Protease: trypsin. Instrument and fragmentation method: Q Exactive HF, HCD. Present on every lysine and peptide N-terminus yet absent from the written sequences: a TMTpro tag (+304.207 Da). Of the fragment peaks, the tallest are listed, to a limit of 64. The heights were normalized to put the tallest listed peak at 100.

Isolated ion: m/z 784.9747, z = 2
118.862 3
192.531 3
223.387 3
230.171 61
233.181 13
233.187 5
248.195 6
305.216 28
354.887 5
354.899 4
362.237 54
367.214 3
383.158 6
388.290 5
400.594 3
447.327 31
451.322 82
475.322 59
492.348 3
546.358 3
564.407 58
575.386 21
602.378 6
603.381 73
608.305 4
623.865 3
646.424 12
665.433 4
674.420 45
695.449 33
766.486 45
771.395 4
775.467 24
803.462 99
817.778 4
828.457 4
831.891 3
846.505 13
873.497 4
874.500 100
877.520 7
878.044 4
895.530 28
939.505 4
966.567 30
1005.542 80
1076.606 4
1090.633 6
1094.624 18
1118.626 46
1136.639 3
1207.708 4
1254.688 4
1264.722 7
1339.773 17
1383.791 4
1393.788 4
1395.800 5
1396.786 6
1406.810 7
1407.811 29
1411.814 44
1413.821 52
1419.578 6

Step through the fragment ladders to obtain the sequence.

The 2+ precursor at m/z 784.9747 corresponds to a neutral mass of 1567.935 Da.

y fragments, read from the C-terminus, starting with one water and one proton (19.018):
y1 451.322: +432.304 = K(+304.21)
y2 564.407: +113.085 = L/I
y3 695.449: +131.042 = M
y4 766.486: +71.037 = A
y5 895.530: +129.044 = E
y6 966.567: +71.037 = A
y7 1094.624: +128.057 = Q
y8 1207.708: +113.084 = L/I
End of the y ladder to MH+: 361.23 = G with the terminal +304.21

Stepping through the b ions from the N-terminus, beginning from a proton (1.007):
b1 362.237: +361.230 = G with the terminal +304.21
b2 475.322: +113.085 = L/I
b3 603.381: +128.059 = Q
b4 674.420: +71.039 = A
b5 803.462: +129.042 = E
b6 874.500: +71.038 = A
b7 1005.542: +131.042 = M
b8 1118.626: +113.084 = L/I
Gap from the last b ion to MH+ - H2O: 432.31 = K(+304.21)

The spectrum matches GLQAEAMLK, whose calculated mass is 1567.925 Da. These steps cannot tell L from I.

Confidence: 0.99
Identified fragments: 305.216 intact tag, 362.237 b1, 447.327 a2, 451.322 y1, 475.322 b2, 564.407 y2, 575.386 a3, 603.381 b3, 646.424 a4, 674.420 b4, 695.449 y3, 766.486 y4, 775.467 a5, 803.462 b5, 846.505 a6, 874.500 b6, 877.520 y5-H2O, 895.530 y5, 966.567 y6, 1005.542 b7, 1076.606 y7-H2O, 1090.633 a8, 1094.624 y7, 1118.626 b8, 1207.708 y8